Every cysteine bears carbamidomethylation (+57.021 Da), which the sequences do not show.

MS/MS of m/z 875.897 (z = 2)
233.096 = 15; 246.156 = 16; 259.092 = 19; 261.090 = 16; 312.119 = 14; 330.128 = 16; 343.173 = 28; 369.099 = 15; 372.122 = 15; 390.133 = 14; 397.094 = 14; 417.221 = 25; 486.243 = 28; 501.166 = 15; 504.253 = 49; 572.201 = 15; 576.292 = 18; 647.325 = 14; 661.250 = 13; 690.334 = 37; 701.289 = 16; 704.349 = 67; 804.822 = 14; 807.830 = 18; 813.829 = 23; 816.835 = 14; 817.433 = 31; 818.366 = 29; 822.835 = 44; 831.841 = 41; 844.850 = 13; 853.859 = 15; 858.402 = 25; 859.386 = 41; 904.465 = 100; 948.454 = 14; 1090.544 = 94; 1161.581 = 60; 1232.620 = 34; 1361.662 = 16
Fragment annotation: 576.292 [y4], 647.325 [y5], 704.349 [y6], 817.433 [y7], 904.465 [y8], 1090.544 [y9], 1161.581 [y10], 1232.620 [y11], 1361.662 [y12], 261.090 [b2], 390.133 [b3], 661.250 [b6], 372.122 [b3-H2O], 501.166 [b4-H2O], 572.201 [b5-H2O], 233.096 [a2], 259.092 [internal EE], 312.119 [internal EEA-H2O], 330.128 [internal EEA]
Call: EMEEAAWSLGASQWR
Match probability: 0.99
Modified residues: none | Molecular formula: C76H111N21O25S | Theoretical neutral mass: 1749.7781 Da | Matched intensity: 53% | Bond coverage: 10 of 14 | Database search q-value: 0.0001 | From protein: Sulfate permease 1, chloroplastic (SULP1, Q8RVC7)

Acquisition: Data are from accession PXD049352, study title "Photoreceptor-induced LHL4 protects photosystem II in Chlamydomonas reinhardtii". This sample is of Chlamydomonas reinhardtii origin. The study examines how the LHC-like protein LHL4, induced by UV-B and blue light photoreceptor signalling in Chlamydomonas reinhardtii, protects photosystem II under light stress. Crosslinking mass spectrometry was applied to LHL4-containing blue native gel bands from thylakoids to map its interaction with monomeric photosystem II core complexes. The peptides result from digestion with trypsin. The mass spectrometer used for acquisition was Orbitrap Exploris 480.